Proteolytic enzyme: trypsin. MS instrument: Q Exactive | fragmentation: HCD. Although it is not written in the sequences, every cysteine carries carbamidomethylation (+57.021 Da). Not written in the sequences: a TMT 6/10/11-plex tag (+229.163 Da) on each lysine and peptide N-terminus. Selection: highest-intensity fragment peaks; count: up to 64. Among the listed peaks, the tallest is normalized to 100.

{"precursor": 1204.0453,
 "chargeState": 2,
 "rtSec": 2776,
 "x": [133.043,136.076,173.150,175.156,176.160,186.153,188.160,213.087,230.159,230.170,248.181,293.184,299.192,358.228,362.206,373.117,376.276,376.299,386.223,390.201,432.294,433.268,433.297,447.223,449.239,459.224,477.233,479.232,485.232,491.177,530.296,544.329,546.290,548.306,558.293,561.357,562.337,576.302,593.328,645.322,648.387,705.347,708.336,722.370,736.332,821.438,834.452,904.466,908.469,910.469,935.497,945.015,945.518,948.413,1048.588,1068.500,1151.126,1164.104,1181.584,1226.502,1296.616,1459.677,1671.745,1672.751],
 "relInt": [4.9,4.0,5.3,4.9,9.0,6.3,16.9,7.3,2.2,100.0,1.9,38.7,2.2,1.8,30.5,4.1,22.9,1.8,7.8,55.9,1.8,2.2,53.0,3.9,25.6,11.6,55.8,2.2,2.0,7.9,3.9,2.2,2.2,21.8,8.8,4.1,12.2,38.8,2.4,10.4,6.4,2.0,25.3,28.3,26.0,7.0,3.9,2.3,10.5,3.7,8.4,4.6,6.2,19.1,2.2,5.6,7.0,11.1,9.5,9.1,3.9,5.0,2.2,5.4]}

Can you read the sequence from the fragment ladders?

A neutral mass of 2406.076 Da follows from the precursor at m/z 1204.0453 with charge 2+.

The y series is read from the C-terminus and starts from water plus a proton (19.018):
y1 376.276: +357.258 = K(+229.16)
y2 433.297: +57.021 = G
y3 562.337: +129.040 = E
y4 722.370: +160.033 = C(+57.02)
y5 821.438: +99.068 = V
y6 908.469: +87.031 = S
y7 1068.500: +160.031 = C(+57.02)
y8 1181.584: +113.084 = L/I
y9 1296.616: +115.032 = D
y10 1459.677: +163.061 = Y
y12 1671.745: +212.068 = a gap that fits D + P (order open)
Last y -> MH+ (whole peptide): 735.34 = a stretch that the mass alone does not identify

b-ion ladder, read starting at the N-terminus, from a single proton (1.007):
b1 390.201: +389.194 = C(+57.02) with the terminal +229.16
b2 477.233: +87.032 = S
b3 576.302: +99.069 = V
b4 736.332: +160.030 = C(+57.02)
b6 948.413: +212.081 = a gap that fits D + P (order open)
b8 1226.502: +278.089 = a gap that fits D + Y, or F + M, or M + M(+15.99) (order open)

So far the sequence reads CSVC(212.081 Da)YDLCSVCEGK, with masses in place of the unread parts. Leu and Ile weigh the same, so both are written L.

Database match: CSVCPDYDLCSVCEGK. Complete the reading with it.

- PD: calculated 212.080, observed 212.081
The whole peptide comes to 2406.073 Da, against 2406.076 measured.

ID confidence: almost certain, 99%
Fragment annotation: Imm-C(cam) (133.043), Imm-Y (136.076), int PD (213.087), whole tag (230.170), a1 (362.206), int CPD (373.117), y1 (376.276), b1 (390.201), y2 (433.297), a2 (449.239), b2-H2O (459.224), b2 (477.233), int PDYD (491.177), y3-H2O (544.329), a3 (548.306), b3-H2O (558.293), y3 (562.337), b3 (576.302), y4-NH3 (705.347), a4 (708.336), y4 (722.370), b4 (736.332), y5 (821.438), y6 (908.469), b6 (948.413), y7 (1068.500), y8 (1181.584), b8 (1226.502), y9 (1296.616), y10 (1459.677), y12 (1671.745)